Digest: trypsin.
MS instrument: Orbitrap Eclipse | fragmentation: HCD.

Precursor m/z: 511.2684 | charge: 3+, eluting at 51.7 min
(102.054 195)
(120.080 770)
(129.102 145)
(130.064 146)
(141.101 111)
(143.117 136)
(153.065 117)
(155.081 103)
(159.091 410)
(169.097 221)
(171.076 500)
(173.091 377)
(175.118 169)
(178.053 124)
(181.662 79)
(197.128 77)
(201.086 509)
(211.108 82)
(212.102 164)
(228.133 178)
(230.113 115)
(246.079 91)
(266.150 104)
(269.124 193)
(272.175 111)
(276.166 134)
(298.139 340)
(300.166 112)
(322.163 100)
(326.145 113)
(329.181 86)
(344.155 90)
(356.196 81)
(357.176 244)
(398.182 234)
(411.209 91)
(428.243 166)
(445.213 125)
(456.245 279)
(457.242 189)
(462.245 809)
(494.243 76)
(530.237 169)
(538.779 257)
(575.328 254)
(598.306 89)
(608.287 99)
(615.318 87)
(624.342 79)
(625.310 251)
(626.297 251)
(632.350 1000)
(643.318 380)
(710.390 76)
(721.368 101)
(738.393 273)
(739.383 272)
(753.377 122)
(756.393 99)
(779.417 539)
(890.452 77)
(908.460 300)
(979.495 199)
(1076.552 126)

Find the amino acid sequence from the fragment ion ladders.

The precursor ion (m/z 511.2684, charge 3+) has a neutral mass of 1530.783 Da.

y ladder, starting at 19.018 for water plus a proton, read from the C-terminus:
y1 175.118: +156.100 = R
y2 276.166: +101.048 = T
y3 462.245: +186.079 = W
y4 575.328: +113.083 = L/I
y5 632.350: +57.022 = G
y6 779.417: +147.067 = F
y7 908.460: +129.043 = E
y8 979.495: +71.035 = A
y9 1076.552: +97.057 = P
From: last y ion; to: whole peptide (MH+); difference: 455.24 = a gap that this step does not resolve

b ladder from the N-terminus, baseline proton = 1.007:
b2 201.086: +200.079 = a gap (could be A + E, in either order)
b 357.176: +156.090 = a gap (could be R, or G + V, in either order)
b 456.245: +99.069 = V
b 753.377: +297.132 = a gap that this step does not resolve

That gives <gap 200.079><gap 156.090>VPAEFGLWTR; these steps do not settle the rest. L is written for L/I.

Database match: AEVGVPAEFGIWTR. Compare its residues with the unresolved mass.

- AE: calculated 200.080, observed 200.079
- VG: calculated 156.090, observed 156.090
Total: 1530.783 Da calculated, 1530.783 Da from the precursor.

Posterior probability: 99%
Ion assignments:
632.350: y5
462.245: y3
120.080: imm. F
779.417: y6
201.086: b2
159.091: imm. W
173.091: a2
298.139: internal-PAE
908.460: y7
456.245: b5
538.779: y9(2+)
575.328: y4
357.176: b4
169.097: internal-PA
979.495: y8
102.054: imm. E
175.118: y1
276.166: y2
1076.552: y9
753.377: b8
141.101: internal-PA-CO
615.318: y5-NH3
329.181: a4
197.128: internal-VP
890.452: y7-H2O